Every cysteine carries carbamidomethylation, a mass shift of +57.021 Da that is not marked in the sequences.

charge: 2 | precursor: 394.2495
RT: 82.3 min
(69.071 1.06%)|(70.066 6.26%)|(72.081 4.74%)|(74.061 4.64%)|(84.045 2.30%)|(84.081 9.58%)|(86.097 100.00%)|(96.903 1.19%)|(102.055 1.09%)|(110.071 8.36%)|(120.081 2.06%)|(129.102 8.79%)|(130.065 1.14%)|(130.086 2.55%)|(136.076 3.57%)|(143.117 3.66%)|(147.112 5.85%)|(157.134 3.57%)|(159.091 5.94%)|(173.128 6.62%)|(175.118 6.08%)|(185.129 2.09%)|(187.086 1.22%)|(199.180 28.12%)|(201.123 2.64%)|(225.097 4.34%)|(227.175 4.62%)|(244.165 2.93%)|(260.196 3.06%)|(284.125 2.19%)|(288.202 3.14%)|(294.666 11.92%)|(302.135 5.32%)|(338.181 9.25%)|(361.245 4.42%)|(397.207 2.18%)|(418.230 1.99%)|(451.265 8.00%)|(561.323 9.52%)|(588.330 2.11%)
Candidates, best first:
- LLAETLK (prob. 0.60)
- LIAETLK (prob. 0.25)
- anything else (prob. 0.15)
The I/L forms fit the peaks equally well.
Measured neutral mass: 786.484 Da
Peaks accounted for, taking the likeliest candidate:
(69.071 1.06%) = ?|(70.066 6.26%) = ?|(72.081 4.74%) = ?|(74.061 4.64%) = Imm-T|(84.045 2.30%) = Imm-E-18|(84.081 9.58%) = Imm-K-17|(86.097 100.00%) = Imm-L/I|(96.903 1.19%) = ?|(102.055 1.09%) = Imm-E|(110.071 8.36%) = ?|(120.081 2.06%) = ?|(129.102 8.79%) = y1-18|(130.065 1.14%) = ?|(130.086 2.55%) = y1-17|(136.076 3.57%) = ?|(143.117 3.66%) = ?|(147.112 5.85%) = y1|(157.134 3.57%) = LA-28 internal|(159.091 5.94%) = ?|(173.128 6.62%) = ?|(175.118 6.08%) = ?|(185.129 2.09%) = LA internal|(187.086 1.22%) = ?|(199.180 28.12%) = a2|(201.123 2.64%) = ?|(225.097 4.34%) = ?|(227.175 4.62%) = b2|(244.165 2.93%) = ?|(260.196 3.06%) = y2|(284.125 2.19%) = AET-18 internal|(288.202 3.14%) = ?|(294.666 11.92%) = ?|(302.135 5.32%) = AET internal|(338.181 9.25%) = ?|(361.245 4.42%) = y3|(397.207 2.18%) = ?|(418.230 1.99%) = ?|(451.265 8.00%) = ?|(561.323 9.52%) = y5|(588.330 2.11%) = ?

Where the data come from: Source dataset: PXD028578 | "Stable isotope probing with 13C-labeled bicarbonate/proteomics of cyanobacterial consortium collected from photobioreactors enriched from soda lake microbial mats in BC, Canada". Sampled organism(s): Phormidium sp. OSCR. Sample conditions: material: cell pellet; treatment: 13C-bicarbonate (2% 13C); setting: stirred photobioreactor, 16:8 h light:dark. The protein sample was treated with trypsin for digestion. Acquisition: HCD on Q Exactive.